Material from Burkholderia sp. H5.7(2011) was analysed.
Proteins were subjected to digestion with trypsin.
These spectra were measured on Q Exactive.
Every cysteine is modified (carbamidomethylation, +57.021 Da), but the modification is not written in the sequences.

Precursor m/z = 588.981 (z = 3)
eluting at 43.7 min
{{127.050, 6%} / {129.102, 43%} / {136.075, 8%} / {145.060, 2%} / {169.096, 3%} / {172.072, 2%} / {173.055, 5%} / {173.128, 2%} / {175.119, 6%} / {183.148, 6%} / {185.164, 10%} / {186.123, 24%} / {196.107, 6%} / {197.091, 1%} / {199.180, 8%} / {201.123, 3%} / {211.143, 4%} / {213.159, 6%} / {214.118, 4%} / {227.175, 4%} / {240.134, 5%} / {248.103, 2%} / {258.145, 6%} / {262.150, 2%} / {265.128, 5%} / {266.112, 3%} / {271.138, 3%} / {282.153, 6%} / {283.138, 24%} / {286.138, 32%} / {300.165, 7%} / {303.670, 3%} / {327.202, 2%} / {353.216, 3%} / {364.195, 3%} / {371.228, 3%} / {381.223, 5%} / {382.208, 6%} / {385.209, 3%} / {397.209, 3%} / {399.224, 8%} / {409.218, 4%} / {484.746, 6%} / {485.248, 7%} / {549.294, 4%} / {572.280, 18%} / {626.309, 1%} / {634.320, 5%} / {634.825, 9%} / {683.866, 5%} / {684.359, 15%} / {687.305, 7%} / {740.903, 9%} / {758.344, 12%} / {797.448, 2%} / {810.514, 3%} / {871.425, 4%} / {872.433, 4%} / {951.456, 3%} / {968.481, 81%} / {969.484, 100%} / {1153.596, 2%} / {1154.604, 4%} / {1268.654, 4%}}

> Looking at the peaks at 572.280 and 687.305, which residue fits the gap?
A gap of 115.025 fits aspartate (D), residue mass 115.027.

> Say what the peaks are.
136.075 [immonium Y]; 145.060 [a2]; 173.055 [b2]; 175.119 [y1]; 196.107 [y3-H2O++]; 258.145 [a3]; 262.150 [y2]; 271.138 [VNG internal]; 286.138 [b3]; 300.165 [NGK internal]; 327.202 [IVN internal]; 371.228 [a4]; 397.209 [PIAD internal]; 399.224 [b4]; 409.218 [y3]; 484.746 [y8++]; 572.280 [y4]; 634.320 [y11++]; 683.866 [y12++]; 687.305 [y5]; 758.344 [y6]; 797.448 [b8]; 871.425 [y7]; 872.433 [y7 isotope]; 951.456 [y8-NH3]; 968.481 [y8]; 1153.596 [y10]

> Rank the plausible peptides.
GDIIVNGKPIADYFSR
Assignment confidence: 99%

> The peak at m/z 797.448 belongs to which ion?
Ion: b8. m/z: 797.448. Corresponds to the first 8 residues (GDIIVNGK), charge 1+.

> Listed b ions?
b2, b3, b4 and b8.

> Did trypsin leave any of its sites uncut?
No missed cleavages.